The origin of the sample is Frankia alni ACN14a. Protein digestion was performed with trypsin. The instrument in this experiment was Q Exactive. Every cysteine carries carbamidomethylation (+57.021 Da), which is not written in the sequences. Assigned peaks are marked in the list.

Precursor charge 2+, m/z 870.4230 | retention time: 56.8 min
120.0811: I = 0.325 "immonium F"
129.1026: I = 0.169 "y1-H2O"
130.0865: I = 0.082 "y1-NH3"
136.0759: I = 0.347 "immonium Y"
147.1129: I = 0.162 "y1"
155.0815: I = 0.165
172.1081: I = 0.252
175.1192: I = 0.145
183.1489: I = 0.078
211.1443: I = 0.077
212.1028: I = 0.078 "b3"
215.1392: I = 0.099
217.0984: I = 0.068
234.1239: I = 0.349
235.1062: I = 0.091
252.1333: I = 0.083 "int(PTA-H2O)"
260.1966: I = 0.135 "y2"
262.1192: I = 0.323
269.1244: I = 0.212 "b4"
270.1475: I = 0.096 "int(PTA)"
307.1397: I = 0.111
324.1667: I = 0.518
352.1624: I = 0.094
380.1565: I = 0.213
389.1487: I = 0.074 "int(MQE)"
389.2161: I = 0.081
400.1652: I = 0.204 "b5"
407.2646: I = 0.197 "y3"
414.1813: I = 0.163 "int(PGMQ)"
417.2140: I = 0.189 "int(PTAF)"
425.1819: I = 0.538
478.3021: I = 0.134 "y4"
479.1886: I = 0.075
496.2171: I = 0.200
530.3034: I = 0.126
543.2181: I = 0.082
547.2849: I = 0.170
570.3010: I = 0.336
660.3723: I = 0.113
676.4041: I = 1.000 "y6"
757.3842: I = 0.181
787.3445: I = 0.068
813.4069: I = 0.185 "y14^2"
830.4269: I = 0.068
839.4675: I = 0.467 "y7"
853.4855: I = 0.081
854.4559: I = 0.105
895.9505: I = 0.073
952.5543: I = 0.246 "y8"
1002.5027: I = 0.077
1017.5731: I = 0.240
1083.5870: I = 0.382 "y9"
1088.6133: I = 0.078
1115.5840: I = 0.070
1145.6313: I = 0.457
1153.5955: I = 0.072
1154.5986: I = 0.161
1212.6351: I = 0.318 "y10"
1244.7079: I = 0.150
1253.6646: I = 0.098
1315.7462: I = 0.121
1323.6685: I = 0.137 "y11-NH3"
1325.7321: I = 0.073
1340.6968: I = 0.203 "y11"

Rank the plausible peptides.
1. GGPGMQEMLYPTAFLK 90%
Apparently also in the isolation window: NFYAVGAFPLLNQSAK [z=2] - b2 at 262.1192 | b3 at 425.1819 | b4 at 496.2171 | y5 at 547.2849 | y6 at 660.3723 | y9 at 1017.5731 | y10 at 1088.6133 | y11 at 1145.6313 | y12 at 1244.7079